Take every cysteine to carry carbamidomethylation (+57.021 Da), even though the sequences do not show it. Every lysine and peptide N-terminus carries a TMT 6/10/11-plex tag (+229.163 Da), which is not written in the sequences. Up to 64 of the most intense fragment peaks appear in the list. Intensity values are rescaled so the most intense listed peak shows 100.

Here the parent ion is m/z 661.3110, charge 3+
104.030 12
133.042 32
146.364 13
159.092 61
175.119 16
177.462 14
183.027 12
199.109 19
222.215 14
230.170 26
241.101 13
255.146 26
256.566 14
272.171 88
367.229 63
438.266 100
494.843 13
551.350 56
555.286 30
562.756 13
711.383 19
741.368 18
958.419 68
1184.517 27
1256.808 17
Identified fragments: 133.042 [imm(C(cam))], 159.092 [imm(W)], 175.119 [y1], 230.170 [cleaved tag], 255.146 [y2-NH3], 272.171 [y2], 367.229 [b1], 438.266 [b2], 551.350 [b3], 555.286 [y5], 711.383 [b4], 741.368 [y6], 958.419 [y8], 1184.517 [y10]
Proposed sequence: HALCSPEGCWGPEPR
ID confidence: very strong
Alternatives: none
Modified residues: only the fixed ones; Molecular formula: C82[13C]4H129N24[15N]O25S2; Matched intensity: 80%; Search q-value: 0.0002; Protein match: Epidermal growth factor receptor (EGFR, P00533); Taxon: Homo sapiens; Order taken from the database: P6-E7, G8-C9, G11-E13

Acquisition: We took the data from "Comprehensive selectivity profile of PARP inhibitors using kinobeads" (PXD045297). Organism: Homo sapiens. Digestion enzyme: trypsin.